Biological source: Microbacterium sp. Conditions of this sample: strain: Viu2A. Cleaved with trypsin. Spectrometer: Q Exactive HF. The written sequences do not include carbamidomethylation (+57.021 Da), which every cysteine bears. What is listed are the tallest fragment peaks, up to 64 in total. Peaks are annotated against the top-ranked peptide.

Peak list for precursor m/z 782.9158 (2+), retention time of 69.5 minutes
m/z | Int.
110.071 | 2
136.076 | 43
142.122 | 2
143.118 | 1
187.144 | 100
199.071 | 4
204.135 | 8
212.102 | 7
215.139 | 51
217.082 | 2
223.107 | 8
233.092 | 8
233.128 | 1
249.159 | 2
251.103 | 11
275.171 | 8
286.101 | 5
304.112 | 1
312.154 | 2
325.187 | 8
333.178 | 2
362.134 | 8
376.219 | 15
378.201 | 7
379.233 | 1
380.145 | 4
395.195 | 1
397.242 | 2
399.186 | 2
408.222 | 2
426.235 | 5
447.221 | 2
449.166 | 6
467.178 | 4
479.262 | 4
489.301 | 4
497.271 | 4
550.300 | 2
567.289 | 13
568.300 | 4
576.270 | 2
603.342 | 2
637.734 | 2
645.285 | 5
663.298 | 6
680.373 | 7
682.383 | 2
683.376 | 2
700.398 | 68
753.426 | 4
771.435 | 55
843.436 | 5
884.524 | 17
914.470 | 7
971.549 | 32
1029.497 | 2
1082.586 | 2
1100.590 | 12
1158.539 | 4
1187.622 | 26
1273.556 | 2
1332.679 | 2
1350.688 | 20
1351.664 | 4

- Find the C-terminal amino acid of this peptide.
  Lysine [K].

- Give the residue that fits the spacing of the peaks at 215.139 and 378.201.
  The interval measures 163.062 and matches tyrosine (Y), residue mass 163.063.

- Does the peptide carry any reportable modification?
  No, there is none to report.

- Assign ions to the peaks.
  204.135	y2
275.171	y3
376.219	y4
489.301	y5
603.342	y6
700.398	y7
771.435	y8
884.524	y9
971.549	y10
1100.590	y11
1187.622	y12
1350.688	y13
215.139	b2
378.201	b3
682.383	y7-H2O
683.376	y7-NH3
753.426	y8-H2O
1082.586	y11-H2O
1332.679	y13-H2O
447.221	b4-H2O
576.270	b5-H2O
663.298	b6-H2O
187.144	a2
199.071	SE-H2O internal
212.102	PN internal
217.082	SE internal
223.107	YS-CO internal
233.092	YS-H2O internal
251.103	YS internal
286.101	SES-H2O internal
304.112	SES internal
325.187	PNL internal
362.134	YSE-H2O internal
380.145	YSE internal
426.235	PNLT internal
467.178	YSES internal
497.271	PNLTA internal
136.076	immonium Y

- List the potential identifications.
  - TIYSESIAPNLTAGK (0.99)

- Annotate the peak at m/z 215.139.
  m/z 215.139 is assigned as b2, that is, the first 2 residues (TI), charge 1+.

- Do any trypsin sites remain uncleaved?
  None.

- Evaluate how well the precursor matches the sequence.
  The calculated value is m/z 782.9145, and the resulting error is +1.7 ppm.